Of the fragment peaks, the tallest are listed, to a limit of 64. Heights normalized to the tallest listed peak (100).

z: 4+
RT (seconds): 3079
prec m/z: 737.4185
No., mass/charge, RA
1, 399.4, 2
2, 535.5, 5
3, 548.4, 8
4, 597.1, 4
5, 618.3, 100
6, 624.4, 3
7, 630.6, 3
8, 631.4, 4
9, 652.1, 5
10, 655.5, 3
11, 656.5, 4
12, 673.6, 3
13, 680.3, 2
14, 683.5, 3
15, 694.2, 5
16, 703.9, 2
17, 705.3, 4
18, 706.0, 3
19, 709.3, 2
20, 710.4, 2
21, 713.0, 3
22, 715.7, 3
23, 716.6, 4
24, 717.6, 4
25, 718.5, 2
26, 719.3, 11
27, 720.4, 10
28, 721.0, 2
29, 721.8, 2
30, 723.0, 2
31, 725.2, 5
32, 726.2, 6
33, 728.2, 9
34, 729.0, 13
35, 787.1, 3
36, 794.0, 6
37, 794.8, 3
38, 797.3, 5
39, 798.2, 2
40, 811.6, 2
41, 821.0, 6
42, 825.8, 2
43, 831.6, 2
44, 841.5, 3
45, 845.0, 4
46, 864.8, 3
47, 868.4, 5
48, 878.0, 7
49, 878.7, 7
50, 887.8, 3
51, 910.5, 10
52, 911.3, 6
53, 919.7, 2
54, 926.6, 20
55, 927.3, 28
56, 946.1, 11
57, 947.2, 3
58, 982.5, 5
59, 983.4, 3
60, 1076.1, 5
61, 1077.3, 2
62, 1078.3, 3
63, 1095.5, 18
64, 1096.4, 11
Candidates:
  GSIVVQNGQVLPPAPPPKLDAAPAAAAAPTK 0.90
Modified residues: none
Mass error: +3.7 ppm
Intensity explained: 38%
Protein match: NAD(P) transhydrogenase, mitochondrial (CGI_10012611, K1QU53)
Species: Magallana gigas
Observed mass: 2945.645 Da
Order not shown by the fragments: G1-V10, P12-A21, P23-K31
Marked peaks: b11^2 = 548.4 | y20^3 = 618.3 | y9 = 797.3 | y9 iso1 = 798.2 | y10 = 868.4 | y20^2 = 926.6 | b10 = 982.5 | b10 iso1 = 983.4 | b11 = 1095.5

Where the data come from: organism=Magallana gigas. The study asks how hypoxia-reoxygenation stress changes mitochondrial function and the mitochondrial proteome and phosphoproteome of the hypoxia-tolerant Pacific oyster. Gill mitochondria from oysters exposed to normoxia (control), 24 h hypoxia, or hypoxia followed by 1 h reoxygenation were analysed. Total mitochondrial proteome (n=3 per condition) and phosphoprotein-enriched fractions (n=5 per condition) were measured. The sample was digested using trypsin. Precursor fragmentation: CID. The fragment scans are low resolution (about ±0.5 m/z).